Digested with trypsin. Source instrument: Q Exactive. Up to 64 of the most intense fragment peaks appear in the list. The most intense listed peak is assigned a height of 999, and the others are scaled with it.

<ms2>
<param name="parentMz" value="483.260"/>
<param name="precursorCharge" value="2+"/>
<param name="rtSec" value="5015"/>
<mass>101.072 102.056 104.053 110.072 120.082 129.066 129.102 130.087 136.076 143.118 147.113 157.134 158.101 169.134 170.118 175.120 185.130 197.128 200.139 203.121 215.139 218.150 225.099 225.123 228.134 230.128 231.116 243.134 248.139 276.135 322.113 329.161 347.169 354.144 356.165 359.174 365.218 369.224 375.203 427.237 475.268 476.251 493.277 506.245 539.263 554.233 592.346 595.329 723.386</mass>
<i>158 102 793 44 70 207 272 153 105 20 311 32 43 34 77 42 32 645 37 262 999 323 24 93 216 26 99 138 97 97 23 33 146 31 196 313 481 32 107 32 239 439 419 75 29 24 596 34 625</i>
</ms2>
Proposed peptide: EIMVQFAK
Reliability: 99%
Theoretical neutral mass: 964.5052 Da; Intensity explained: 83%; Bond coverage: 6 of 7; Stretches of unproven order: E1-I2
Ions assigned:
  101.072 Imm-Q
  102.056 a1
  104.053 Imm-M
  120.082 Imm-F
  129.102 y1-H2O
  130.087 y1-NH3
  147.113 y1
  200.139 y2-H2O
  203.121 int. MV-CO
  215.139 a2
  218.150 y2
  225.123 b2-H2O
  228.134 int. VQ
  231.116 int. MV
  243.134 b2
  248.139 int. QF-CO
  276.135 int. QF
  347.169 int. QFA
  356.165 b3-H2O
  359.174 int. MVQ
  365.218 y3
  375.203 int. VQF
  475.268 y4-H2O
  476.251 y4-NH3
  493.277 y4
  506.245 int. MVQF
  592.346 y5
  723.386 y6